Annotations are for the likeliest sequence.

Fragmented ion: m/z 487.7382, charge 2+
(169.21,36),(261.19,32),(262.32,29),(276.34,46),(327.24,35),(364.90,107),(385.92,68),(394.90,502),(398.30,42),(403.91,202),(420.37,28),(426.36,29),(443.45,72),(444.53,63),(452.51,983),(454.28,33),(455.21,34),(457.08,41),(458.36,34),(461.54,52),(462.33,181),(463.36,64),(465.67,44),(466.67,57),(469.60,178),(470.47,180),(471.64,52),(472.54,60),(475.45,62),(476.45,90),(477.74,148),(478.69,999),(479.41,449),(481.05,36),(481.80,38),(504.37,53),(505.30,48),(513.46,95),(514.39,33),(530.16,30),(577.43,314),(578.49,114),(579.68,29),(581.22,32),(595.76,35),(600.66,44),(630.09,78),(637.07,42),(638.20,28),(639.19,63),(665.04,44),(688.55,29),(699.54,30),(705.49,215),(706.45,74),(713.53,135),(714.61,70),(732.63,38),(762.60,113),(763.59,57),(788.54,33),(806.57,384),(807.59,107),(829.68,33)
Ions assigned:
  276.34 y2
  462.33 y3
  577.43 y4
  705.49 y5
  806.57 y6
  403.91 y6²⁺
  452.51 y7²⁺
  169.21 b2
  398.30 b4
  513.46 b5
  699.54 b6
  788.54 y6-H2O
  394.90 y6-H2O²⁺
  478.69 parent-H2O²⁺
  463.36 y3 isotope
  514.39 b5 isotope
  578.49 y4 isotope
  706.45 y5 isotope
  807.59 y6 isotope
Best match: APTQDWTR
Estimated confidence: 0.99
PTMs: none
Theoretical neutral mass: 973.4617 Da
Intensity explained: 59%
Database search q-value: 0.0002
Protein match: PsbP C-terminal domain-containing protein (SELMODRAFT_48330, D8QZZ8)
Position in protein: 159-166
Taxon: Selaginella moellendorffii
Residues whose order the peaks leave open: T7-R8

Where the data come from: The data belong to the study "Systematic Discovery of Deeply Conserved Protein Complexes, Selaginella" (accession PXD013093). Species of origin: Selaginella moellendorffii. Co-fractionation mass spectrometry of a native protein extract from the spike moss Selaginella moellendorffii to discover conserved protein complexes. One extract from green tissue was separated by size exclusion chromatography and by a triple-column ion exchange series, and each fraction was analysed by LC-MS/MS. Experimental condition: run type: fraction series; material: green tissue; extract: native protein extract, size exclusion chromatography; fraction: SEC fraction 23. The peptides come from proteins digested with trypsin. The mass spectrometer was Orbitrap Fusion Lumos. MS2 resolution: low (0.5 m/z tolerance).